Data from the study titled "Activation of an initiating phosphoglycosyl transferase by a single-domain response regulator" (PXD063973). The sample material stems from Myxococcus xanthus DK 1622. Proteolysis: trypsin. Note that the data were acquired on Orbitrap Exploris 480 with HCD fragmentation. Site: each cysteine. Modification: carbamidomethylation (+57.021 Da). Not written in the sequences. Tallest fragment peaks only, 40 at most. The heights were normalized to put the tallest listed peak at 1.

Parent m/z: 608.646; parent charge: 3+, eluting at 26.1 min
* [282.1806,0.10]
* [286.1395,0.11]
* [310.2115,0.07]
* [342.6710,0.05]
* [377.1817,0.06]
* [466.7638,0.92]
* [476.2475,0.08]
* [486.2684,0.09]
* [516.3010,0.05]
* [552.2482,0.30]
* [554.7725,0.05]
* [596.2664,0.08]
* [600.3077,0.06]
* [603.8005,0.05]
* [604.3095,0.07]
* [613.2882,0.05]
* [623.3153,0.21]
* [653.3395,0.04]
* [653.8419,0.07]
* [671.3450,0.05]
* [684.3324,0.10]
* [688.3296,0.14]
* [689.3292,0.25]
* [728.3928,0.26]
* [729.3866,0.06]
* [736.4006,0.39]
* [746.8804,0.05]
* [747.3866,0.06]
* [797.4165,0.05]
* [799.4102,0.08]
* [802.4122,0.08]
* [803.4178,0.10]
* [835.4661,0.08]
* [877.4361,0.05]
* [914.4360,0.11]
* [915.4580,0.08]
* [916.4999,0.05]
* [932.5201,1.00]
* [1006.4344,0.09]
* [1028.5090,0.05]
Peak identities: 486.27 -> y5; 600.31 -> y6 +N; 671.35 -> y7 +A; 799.41 -> y9 +AG; 914.44 -> y10 +D; 613.29 -> b6; 684.33 -> b7 +A; 797.42 -> b8 +L; 746.88 -> y16-NH3(2+); 596.27 -> b6-NH3; 747.39 -> y16-NH3(2+) iso1
Shortlist:
* QADVAQALIDAGANPNAGK: fairly high, 90%
Chemical formula: C76H126N24O28 | Calculated mass: 1822.9173 Da | Protein match: Uncharacterized protein (MXAN_6932, Q1CX27) | Position in protein: 353-371 | Measured neutral mass: 1822.916 Da